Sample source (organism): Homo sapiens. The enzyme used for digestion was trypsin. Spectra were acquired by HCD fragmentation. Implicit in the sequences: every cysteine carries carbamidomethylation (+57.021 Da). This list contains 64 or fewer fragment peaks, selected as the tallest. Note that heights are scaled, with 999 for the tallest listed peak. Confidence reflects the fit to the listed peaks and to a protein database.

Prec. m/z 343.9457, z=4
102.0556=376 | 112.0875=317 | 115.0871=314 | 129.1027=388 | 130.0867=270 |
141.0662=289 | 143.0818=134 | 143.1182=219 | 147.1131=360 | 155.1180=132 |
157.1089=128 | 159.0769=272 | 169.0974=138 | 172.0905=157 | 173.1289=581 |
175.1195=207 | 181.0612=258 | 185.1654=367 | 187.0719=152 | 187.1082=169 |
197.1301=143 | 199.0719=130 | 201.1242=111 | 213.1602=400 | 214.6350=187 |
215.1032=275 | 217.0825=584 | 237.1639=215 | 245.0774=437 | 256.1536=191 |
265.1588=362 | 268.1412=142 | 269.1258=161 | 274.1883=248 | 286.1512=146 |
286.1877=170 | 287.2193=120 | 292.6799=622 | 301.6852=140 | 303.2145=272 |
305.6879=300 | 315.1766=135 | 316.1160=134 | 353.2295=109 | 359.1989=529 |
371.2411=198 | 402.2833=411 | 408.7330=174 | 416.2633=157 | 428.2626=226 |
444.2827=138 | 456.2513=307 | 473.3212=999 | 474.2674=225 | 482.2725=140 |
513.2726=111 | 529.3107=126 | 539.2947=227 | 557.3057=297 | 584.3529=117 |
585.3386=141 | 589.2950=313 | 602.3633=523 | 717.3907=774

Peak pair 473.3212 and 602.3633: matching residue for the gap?
The peaks are 129.0421 apart, matching glutamate (E) with residue mass 129.0426.

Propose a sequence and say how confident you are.
1. GERLTVDEAVRK (0.99)

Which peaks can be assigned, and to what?
y1+ = 147.1131, y2+ = 303.2145, y3+ = 402.2833, y4+ = 473.3212, y4++ = 237.1639, y5+ = 602.3633, y5++ = 301.6852, y6+ = 717.3907, y6++ = 359.1989, y7++ = 408.7330, b2+ = 187.0719, b3++ = 172.0905, b5+ = 557.3057, y1-H2O+ = 129.1027, y1-NH3+ = 130.0867, y2-NH3+ = 286.1877, y5-H2O+ = 584.3529, y5-NH3+ = 585.3386, y5-H2O++ = 292.6799, b5-H2O+ = 539.2947, a2+ = 159.0769, a3+ = 315.1766, a5+ = 529.3107, internal TV-CO = 173.1289, internal VD-CO = 187.1082, internal TV = 201.1242, internal VD = 215.1032, internal DE-CO = 217.0825, internal DE = 245.0774, internal ER-H2O = 268.1412, internal ER = 286.1512, internal DEA = 316.1160, internal RLT-H2O = 353.2295, internal RLT = 371.2411, imm E = 102.0556, imm R-NH3 = 112.0875

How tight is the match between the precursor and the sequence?
The computed m/z is 343.9440; the error is therefore +4.8 ppm.

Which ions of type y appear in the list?
y1, y2, y3, y4, y5, y6 and y7.

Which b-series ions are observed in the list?
b2, b3 and b5.

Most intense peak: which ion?
Assignment for m/z 473.3212: y4+, i.e. the last 4 residues (AVRK), charge 1+.